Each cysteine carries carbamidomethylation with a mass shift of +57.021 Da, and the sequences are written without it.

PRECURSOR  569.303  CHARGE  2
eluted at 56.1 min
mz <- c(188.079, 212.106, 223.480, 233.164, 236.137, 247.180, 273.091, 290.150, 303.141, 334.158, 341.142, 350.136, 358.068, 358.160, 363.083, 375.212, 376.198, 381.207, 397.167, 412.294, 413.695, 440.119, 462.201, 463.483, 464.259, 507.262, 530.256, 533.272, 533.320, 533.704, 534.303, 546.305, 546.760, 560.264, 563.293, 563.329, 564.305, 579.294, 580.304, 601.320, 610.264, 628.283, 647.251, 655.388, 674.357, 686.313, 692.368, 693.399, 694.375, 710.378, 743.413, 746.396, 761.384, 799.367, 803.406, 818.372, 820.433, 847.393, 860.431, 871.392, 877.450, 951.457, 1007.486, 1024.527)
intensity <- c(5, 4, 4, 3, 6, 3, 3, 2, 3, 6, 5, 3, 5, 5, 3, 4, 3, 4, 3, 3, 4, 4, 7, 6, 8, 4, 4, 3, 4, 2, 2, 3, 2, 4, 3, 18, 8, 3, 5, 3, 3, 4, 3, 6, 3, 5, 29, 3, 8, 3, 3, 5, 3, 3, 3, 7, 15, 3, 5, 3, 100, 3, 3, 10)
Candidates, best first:
- LFGQEVAFAR | firm
PTMs: none
Molecular formula: C53H80N14O14
Theoretical neutral mass: 1136.5978 Da
Matched intensity: 53%
Backbone bonds with an ion: 6 of 9
Ions assigned: 464.259 y4 | 563.329 y5 | 692.368 y6 | 820.433 y7 | 877.450 y8 | 1024.527 y9 | 674.357 b6 | 375.212 y3-18 | 376.198 y3-17 | 546.305 y5-17 | 803.406 y7-17 | 860.431 y8-17 | 1007.486 y9-17 | 233.164 a2 | 290.150 int. AFA | 462.201 int. FGQE

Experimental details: The sample was digested using trypsin. Which instrument? timsTOF Pro.